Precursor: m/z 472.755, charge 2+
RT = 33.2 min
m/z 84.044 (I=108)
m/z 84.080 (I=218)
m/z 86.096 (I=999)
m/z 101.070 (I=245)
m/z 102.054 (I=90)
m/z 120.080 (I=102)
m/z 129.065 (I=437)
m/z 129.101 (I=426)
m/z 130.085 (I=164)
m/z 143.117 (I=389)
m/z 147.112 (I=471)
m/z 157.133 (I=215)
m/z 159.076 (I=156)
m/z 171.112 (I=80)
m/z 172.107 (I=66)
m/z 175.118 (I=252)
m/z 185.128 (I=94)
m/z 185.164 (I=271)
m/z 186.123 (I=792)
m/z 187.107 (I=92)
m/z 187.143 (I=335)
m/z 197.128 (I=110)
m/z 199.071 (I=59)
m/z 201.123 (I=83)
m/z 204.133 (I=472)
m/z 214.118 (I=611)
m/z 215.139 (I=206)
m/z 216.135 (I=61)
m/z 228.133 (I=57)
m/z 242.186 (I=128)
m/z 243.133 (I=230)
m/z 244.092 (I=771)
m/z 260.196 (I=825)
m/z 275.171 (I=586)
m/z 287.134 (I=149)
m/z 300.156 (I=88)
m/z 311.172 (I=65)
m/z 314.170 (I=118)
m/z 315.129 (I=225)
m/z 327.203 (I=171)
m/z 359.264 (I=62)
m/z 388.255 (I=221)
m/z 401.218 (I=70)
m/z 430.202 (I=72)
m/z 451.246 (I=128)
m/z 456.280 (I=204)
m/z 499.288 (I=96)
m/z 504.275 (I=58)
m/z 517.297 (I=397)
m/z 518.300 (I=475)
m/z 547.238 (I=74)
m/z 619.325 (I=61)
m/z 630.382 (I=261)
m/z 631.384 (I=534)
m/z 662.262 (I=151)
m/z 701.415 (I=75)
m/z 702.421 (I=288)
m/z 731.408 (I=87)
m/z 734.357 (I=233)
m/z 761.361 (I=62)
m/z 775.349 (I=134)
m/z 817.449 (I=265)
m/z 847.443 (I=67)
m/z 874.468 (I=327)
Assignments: y1 +K = 147.112 | y2 +G = 204.133 | y3 +A = 275.171 | y4 +I = 388.255 | y5 +E = 517.297 | y6 +I = 630.382 | y7 +A = 701.415 | b2 +AG = 129.065 | b3 +D = 244.092 | b4 +A = 315.129 | y1-H2O = 129.101 | y1-NH3 = 130.085 | y2-H2O = 186.123 | y2-NH3 = 187.107 | y5-H2O = 499.288 | a2 = 101.070 | a4 = 287.134 | int DAI = 300.156 | int AIE = 314.170 | E-H2O immonium = 84.044 | K-NH3 immonium = 84.080 | L/I immonium = 86.096 | E immonium = 102.054
First choice: AGDAIEIAGK, 99%
Elemental formula: C40H69N11O15
Theoretical neutral mass: 943.4975 Da
Intensity explained: 49%
Bonds covered: 8 of 9
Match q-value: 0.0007
Order not fixed by the main ion series: A1-G2

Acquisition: Origin (species): Methanococcus maripaludis. The study identifies proteins that interact with the nickel metallochaperones HypA and HypB in the methanogen Methanococcus maripaludis. Strep-tagged HypA or HypB was overexpressed in M. maripaludis and affinity purified, and co-purifying proteins were identified by LC-MS/MS. The protease used was trypsin. Measurements were performed with Orbitrap Fusion Lumos as the instrument.